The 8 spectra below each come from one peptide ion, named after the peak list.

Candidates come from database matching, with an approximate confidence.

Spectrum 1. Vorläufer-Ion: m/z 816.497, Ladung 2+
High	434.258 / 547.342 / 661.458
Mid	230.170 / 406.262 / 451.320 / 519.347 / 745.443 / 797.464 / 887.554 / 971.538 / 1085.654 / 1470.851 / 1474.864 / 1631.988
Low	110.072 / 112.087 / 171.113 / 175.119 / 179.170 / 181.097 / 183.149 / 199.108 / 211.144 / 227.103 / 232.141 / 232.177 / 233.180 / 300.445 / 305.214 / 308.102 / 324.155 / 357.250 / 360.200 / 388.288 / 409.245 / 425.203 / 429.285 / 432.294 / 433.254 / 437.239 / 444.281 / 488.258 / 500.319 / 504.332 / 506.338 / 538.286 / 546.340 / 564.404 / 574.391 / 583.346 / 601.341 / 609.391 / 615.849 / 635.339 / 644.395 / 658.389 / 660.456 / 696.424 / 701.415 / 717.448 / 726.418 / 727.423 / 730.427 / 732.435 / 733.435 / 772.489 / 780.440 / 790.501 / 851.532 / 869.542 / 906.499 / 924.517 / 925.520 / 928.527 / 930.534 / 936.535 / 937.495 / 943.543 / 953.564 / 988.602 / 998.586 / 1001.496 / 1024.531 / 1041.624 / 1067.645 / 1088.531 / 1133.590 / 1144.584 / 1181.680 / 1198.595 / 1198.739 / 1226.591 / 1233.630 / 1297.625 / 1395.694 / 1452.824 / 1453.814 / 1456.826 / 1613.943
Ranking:
- [+304.2071]-EIPTPEPLK[+304.2071] (firm, 99%)
Fragment ions: 451.320 y1; 564.404 y2; 661.458 y3; 790.501 y4; 887.554 y5; 444.281 y5++; 988.602 y6; 1085.654 y7; 1198.739 y8; 434.258 b1; 547.342 b2; 644.395 b3; 745.443 b4; 971.538 b6; 1181.680 b8; 772.489 y4-H2O; 869.542 y5-H2O; 1067.645 y7-H2O; 406.262 a1; 519.347 a2; 717.448 a4; 943.543 a6; 1631.988 precursor; 171.113 int. PT-CO; 181.097 int. PT-H2O; 183.149 int. IP-CO; 199.108 int. PT; 211.144 int. IP; 227.103 int. PE; 324.155 int. PEP; 409.245 int. IPTP; 425.203 int. PTPE; 437.239 int. PEPL; 635.339 int. PTPEPL; 305.214 cleaved tag

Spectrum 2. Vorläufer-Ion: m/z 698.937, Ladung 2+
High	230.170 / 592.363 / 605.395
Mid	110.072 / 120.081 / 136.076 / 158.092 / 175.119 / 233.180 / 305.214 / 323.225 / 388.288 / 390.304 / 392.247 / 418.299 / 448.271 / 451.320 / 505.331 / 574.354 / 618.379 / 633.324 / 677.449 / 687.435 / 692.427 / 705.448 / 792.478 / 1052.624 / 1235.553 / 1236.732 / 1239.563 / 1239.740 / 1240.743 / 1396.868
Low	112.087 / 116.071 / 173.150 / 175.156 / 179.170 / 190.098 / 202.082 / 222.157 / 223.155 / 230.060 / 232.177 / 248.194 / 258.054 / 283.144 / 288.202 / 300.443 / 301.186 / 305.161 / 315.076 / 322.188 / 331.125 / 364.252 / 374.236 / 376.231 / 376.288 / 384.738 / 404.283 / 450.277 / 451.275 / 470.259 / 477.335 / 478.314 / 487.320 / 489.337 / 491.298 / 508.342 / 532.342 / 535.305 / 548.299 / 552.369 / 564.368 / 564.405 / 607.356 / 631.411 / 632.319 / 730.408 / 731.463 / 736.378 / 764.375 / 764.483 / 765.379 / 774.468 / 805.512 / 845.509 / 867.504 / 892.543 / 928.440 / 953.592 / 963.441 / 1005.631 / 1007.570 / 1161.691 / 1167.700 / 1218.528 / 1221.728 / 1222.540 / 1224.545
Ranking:
- [+304.2071]-SLSLSPGK[+304.2071] (firm, 99%)
Fragment ions: 451.320 y1; 508.342 y2; 605.395 y3; 692.427 y4; 805.512 y5; 892.543 y6; 1005.631 y7; 392.247 b1; 505.331 b2; 592.363 b3; 705.448 b4; 792.478 b5; 487.320 b2-H2O; 574.354 b3-H2O; 687.435 b4-H2O; 774.468 b5-H2O; 364.252 a1; 477.335 a2; 564.368 a3; 677.449 a4; 764.483 a5; 1396.868 precursor; 305.214 cleaved tag

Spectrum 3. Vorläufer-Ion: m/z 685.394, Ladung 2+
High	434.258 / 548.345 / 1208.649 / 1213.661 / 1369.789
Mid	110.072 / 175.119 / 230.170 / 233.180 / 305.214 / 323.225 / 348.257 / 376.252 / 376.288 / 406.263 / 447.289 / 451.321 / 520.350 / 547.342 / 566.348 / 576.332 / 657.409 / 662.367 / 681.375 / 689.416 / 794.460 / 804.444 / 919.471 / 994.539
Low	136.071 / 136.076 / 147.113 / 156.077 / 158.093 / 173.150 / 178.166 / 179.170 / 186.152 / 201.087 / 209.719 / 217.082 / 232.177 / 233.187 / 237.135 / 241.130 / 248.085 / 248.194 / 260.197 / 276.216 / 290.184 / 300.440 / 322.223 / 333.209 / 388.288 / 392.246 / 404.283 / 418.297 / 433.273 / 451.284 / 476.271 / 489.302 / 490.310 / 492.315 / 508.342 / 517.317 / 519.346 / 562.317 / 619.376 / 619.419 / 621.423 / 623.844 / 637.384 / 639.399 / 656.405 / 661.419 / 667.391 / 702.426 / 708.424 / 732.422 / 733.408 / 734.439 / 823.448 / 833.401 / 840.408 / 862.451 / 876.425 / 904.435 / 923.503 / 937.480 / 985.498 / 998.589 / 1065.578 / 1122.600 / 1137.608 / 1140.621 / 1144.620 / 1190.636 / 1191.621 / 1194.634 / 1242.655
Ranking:
- [+304.2071]-AAEIDDK[+304.2071] (firm, 99%)
Fragment ions: 451.321 y1; 566.348 y2; 681.375 y3; 794.460 y4; 923.503 y5; 994.539 y6; 376.252 b1; 447.289 b2; 576.332 b3; 689.416 b4; 804.444 b5; 919.471 b6; 348.257 a1; 661.419 a4; 1369.789 precursor; 305.214 cleaved tag

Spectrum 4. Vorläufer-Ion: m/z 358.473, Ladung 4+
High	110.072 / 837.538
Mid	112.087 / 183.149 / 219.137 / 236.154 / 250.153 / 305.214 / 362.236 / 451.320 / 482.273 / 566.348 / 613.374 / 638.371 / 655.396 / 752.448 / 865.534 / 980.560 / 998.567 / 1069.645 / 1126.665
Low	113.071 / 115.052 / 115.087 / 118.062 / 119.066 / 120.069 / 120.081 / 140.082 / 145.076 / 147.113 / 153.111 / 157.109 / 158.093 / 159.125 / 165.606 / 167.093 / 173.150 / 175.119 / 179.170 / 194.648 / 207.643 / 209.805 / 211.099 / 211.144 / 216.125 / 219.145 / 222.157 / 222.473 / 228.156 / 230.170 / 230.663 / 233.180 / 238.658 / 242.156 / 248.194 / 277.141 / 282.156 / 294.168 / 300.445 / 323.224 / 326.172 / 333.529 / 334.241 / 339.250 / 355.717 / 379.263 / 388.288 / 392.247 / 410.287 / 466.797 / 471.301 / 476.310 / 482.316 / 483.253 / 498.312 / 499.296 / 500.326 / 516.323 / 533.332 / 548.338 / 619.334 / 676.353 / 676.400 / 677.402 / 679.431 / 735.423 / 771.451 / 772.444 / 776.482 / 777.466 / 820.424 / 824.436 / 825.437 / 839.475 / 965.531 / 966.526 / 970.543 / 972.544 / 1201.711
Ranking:
- [+304.2071]-GHRPLDK[+304.2071] (firm, 99%)
Fragment ions: 451.320 y1; 566.348 y2; 679.431 y3; 776.482 y4; 466.797 y5++; 1069.645 y6; 362.236 b1; 499.296 b2; 250.153 b2++; 655.396 b3; 219.137 b3+++; 752.448 b4; 865.534 b5; 980.560 b6; 548.338 y2-H2O; 638.371 b3-NH3; 735.423 b4-NH3; 482.273 b6-NH3++; 334.241 a1; 471.301 a2; 837.538 a5; 183.149 int. PL-CO; 211.144 int. PL; 294.168 int. HR; 326.172 int. PLD; 110.072 imm H; 112.087 imm R-NH3; 305.214 cleaved tag

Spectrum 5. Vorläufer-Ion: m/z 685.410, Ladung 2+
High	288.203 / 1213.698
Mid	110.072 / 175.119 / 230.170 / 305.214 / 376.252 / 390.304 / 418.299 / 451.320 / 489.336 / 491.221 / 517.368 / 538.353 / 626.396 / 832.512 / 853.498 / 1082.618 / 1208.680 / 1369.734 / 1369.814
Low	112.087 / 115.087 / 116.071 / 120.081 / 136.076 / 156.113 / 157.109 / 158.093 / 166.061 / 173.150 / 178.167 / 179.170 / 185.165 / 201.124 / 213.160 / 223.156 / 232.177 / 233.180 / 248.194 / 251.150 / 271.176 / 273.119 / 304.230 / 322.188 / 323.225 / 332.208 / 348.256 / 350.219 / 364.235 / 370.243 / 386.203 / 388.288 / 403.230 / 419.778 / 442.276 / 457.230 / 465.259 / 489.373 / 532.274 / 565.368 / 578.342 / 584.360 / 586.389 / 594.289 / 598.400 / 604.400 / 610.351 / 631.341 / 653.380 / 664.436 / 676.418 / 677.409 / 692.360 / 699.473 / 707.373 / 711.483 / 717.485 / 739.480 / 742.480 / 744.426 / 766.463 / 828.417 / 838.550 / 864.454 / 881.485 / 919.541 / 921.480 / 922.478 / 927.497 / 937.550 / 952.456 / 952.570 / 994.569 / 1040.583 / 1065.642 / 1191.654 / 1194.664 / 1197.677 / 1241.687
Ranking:
- [+304.2071]-ALHLVEDLR (firm, 99%)
Fragment ions: 175.119 y1; 288.203 y2; 403.230 y3; 532.274 y4; 631.341 y5; 744.426 y6; 881.485 y7; 994.569 y8; 376.252 b1; 489.336 b2; 626.396 b3; 739.480 b4; 370.243 b4++; 838.550 b5; 419.778 b5++; 1082.618 b7; 157.109 y1-H2O; 158.093 y1-NH3; 271.176 y2-NH3; 386.203 y3-NH3; 864.454 y7-NH3; 348.256 a1; 598.400 a3; 711.483 a4; 1369.814 precursor; 350.219 int. HLV; 364.235 int. LHL; 457.230 int. LVED; 110.072 imm H; 112.087 imm R-NH3; 305.214 cleaved tag

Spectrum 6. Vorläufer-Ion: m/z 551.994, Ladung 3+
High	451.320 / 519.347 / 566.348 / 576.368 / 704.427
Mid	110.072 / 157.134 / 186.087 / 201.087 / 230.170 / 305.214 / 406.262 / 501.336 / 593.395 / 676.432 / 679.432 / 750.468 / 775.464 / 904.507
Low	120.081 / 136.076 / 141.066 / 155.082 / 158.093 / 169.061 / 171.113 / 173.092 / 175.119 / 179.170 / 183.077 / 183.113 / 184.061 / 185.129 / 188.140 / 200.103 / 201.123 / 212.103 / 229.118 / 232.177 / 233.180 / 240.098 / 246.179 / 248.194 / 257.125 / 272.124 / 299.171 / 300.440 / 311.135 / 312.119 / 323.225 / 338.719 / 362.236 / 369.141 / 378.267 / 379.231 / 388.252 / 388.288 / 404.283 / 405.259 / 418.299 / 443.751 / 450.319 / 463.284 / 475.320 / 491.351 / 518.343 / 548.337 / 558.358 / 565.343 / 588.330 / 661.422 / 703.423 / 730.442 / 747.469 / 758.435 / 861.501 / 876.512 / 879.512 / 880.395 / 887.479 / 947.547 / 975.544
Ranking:
- [+304.2071]-TLGQAEALDK[+304.2071] (firm, 99%)
Fragment ions: 451.320 y1; 566.348 y2; 679.432 y3; 750.468 y4; 879.512 y5; 406.262 b1; 519.347 b2; 576.368 b3; 704.427 b4; 775.464 b5; 904.507 b6; 975.544 b7; 548.337 y2-H2O; 661.422 y3-H2O; 861.501 y5-H2O; 501.336 b2-H2O; 558.358 b3-H2O; 758.435 b5-NH3; 887.479 b6-NH3; 378.267 a1; 491.351 a2; 676.432 a4; 747.469 a5; 876.512 a6; 947.547 a7; 157.134 int. AL-CO; 158.093 int. GQ-CO; 171.113 int. LG; 173.092 int. AE-CO; 183.077 int. AE-H2O; 185.129 int. AL; 186.087 int. GQ; 200.103 int. QA; 201.087 int. AE; 201.123 int. LD-CO; 229.118 int. LD; 257.125 int. GQA; 272.124 int. AEA; 299.171 int. LGQ; 305.214 cleaved tag

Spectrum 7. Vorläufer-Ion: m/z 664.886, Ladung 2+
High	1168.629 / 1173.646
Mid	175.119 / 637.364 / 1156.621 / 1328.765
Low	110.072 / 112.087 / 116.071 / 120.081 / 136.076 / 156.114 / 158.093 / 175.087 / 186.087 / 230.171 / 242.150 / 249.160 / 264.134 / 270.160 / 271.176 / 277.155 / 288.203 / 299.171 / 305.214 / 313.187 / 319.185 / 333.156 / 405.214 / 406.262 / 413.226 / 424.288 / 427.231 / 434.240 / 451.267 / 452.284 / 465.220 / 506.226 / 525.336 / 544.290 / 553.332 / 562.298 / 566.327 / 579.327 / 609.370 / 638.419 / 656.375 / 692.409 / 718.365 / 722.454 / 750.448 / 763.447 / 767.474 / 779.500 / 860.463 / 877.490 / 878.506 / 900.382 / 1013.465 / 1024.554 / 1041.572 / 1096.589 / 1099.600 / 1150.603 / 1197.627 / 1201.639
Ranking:
- [+304.2071]-FNALQYLR (firm, 99%)
Fragment ions: 175.119 y1; 288.203 y2; 451.267 y3; 579.327 y4; 692.409 y5; 763.447 y6; 877.490 y7; 452.284 b1; 566.327 b2; 637.364 b3; 750.448 b4; 878.506 b5; 1041.572 b6; 158.093 y1-NH3; 271.176 y2-NH3; 434.240 y3-NH3; 562.298 y4-NH3; 860.463 y7-NH3; 424.288 a1; 609.370 a3; 722.454 a4; 656.375 precursor-NH3++; 1328.765 precursor; 299.171 int. NAL; 313.187 int. ALQ; 405.214 int. LQY; 427.231 int. NALQ; 112.087 imm R-NH3; 120.081 imm F; 136.076 imm Y; 305.214 cleaved tag

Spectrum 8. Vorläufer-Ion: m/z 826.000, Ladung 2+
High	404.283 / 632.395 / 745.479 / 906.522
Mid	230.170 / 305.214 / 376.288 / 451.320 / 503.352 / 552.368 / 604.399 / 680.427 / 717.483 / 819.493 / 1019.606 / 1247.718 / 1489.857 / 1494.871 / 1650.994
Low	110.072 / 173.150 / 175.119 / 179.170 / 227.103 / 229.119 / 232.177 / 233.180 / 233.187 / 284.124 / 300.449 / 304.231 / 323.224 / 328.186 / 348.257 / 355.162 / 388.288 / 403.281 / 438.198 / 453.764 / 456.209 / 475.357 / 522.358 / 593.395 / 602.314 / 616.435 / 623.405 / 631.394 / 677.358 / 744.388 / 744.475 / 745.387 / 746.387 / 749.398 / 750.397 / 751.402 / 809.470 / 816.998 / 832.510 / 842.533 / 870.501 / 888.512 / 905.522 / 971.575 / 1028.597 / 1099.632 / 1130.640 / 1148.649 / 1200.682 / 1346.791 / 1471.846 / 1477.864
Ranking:
- [+304.2071]-VVEIPEGATK[+304.2071] (firm, 99%)
Fragment ions: 451.320 y1; 552.368 y2; 623.405 y3; 680.427 y4; 809.470 y5; 906.522 y6; 453.764 y6++; 1019.606 y7; 1148.649 y8; 1247.718 y9; 404.283 b1; 503.352 b2; 632.395 b3; 745.479 b4; 842.533 b5; 971.575 b6; 1028.597 b7; 1099.632 b8; 1200.682 b9; 888.512 y6-H2O; 1130.640 y8-H2O; 376.288 a1; 475.357 a2; 604.399 a3; 717.483 a4; 816.998 precursor-H2O++; 1650.994 precursor; 227.103 int. PE; 229.119 int. VE; 284.124 int. PEG; 355.162 int. PEGA; 456.209 int. PEGAT; 305.214 cleaved tag

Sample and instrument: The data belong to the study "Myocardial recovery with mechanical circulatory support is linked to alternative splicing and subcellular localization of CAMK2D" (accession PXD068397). Taxon: Homo sapiens. The study seeks molecular signatures of myocardial recovery (reverse remodeling) after left ventricular assist device support in heart failure. Paired pre- and post-LVAD myocardial samples from responders and non-responders, plus non-failing control hearts, were profiled by RNA-seq and TMT proteomics and phosphoproteomics, with follow-up in rodent cardiomyocytes and engineered heart tissues. Proteins were cut into peptides with trypsin. The mass spectrometer used for acquisition was Q Exactive HF-X. The peak lists were processed by MaxQuant, which moves fragments of known charge to their 1+ m/z.